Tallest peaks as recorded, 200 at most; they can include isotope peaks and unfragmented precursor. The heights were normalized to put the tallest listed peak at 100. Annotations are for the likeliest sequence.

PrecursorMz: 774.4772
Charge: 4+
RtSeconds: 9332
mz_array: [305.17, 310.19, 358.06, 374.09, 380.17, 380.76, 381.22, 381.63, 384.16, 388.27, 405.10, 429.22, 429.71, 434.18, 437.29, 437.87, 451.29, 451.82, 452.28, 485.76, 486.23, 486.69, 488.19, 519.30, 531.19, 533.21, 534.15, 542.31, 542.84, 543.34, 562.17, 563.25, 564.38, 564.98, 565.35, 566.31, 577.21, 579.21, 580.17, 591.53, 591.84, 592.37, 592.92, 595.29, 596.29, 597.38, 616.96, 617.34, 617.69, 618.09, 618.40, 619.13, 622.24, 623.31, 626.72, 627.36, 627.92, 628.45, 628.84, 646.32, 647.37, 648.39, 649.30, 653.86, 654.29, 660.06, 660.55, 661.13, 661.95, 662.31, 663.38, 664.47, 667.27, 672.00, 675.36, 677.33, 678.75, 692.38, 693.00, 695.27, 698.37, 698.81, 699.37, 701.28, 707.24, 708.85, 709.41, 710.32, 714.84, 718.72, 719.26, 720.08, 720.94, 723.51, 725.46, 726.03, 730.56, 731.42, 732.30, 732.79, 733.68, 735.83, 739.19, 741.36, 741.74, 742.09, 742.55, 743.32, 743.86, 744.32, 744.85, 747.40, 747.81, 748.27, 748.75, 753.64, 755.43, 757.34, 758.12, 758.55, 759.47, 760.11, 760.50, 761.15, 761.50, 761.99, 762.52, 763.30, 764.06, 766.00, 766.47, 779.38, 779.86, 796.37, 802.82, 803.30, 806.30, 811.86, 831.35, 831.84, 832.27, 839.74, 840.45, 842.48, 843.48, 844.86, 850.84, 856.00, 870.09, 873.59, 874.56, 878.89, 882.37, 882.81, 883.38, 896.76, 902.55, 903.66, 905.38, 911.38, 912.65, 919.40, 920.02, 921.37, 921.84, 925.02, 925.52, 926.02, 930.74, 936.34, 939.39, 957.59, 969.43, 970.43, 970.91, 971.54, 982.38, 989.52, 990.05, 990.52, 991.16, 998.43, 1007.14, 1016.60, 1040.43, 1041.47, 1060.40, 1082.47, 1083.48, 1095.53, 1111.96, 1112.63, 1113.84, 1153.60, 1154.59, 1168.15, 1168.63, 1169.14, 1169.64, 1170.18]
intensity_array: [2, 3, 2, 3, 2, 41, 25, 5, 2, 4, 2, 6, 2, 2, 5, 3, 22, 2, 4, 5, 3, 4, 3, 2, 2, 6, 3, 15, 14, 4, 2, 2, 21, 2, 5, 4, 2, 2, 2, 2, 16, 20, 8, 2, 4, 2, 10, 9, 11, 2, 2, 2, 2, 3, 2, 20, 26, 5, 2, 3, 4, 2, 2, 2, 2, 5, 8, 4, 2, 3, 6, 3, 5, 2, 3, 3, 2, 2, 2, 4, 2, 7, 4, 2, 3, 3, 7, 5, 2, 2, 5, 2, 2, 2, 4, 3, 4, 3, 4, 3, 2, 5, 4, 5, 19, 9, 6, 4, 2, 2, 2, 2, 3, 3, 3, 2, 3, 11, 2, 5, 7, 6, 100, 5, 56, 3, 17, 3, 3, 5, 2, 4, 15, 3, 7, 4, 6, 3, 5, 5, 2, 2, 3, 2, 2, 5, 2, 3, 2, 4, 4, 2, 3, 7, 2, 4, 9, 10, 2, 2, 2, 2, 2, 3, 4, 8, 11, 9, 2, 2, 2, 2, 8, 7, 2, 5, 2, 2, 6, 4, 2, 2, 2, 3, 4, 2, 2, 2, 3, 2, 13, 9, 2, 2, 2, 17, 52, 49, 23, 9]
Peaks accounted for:
| m/z | ion |
|---|---|
| 380.76 | y(4)++ or b(5)++ |
| 451.29 | y(1) |
| 519.30 | b(2) |
| 564.38 | y(2) |
| 627.36 | b(10)++ |
| 647.37 | b(4) |
| 648.39 | b(4) isotope |
| 663.38 | y(3) |
| 664.47 | y(3) isotope |
| 760.50 | y(4) or b(5) |
| 873.59 | y(5) |
| 925.52 | b(12)++ |
| 1111.96 | b(15)++ |
| 1168.15 | y(15)++ or b(16)++ |
Best match: (tmtpro)-TLAGLPLLVAYK(tmtpro)EDEIPVLK(tmtpro)
Confidence in the match: high, 99%
Modified residues: a TMTpro tag on the N-terminus, a TMTpro tag on K12 and a TMTpro tag on K20; Chemical formula: C127[13C]21H247N25[15N]6O38; Bonds covered: 8 of 19; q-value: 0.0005; Protein match: Eukaryotic translation initiation factor 5B (EIF5B, O60841); Location: 941-960; Organism: Homo sapiens; Neutral mass: 3093.880 Da; Order taken from the database: T1-L2, A3-G4, L5-A10, Y11-K12, E13-E15, I16-P17

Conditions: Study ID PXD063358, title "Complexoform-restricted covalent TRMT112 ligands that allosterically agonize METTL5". This one is from Homo sapiens. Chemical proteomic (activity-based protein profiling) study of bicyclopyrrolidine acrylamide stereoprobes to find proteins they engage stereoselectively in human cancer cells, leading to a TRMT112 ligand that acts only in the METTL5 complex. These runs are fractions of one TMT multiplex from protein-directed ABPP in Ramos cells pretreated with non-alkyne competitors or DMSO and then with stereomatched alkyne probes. Experimental condition: strain: Ramos; material: cells; extract: streptavidin enrichment of probe-labelled proteins (protein-directed ABPP); method: TMT multiplex, MS3, Orbitrap; multiplexed conditions: DMSO or competitors FWG-1A, FWG-1B, FWG-2A, FWG-2B (50 µM, 3 h) followed by alkyne probes FWG-3A, FWG-3B, FWG-4A, FWG-4B (10 µM, 1 h); fraction: 10. The protease here was trypsin. Fragmentation mode: CID. Fragments were measured at unit resolution, so match them within 0.5 m/z.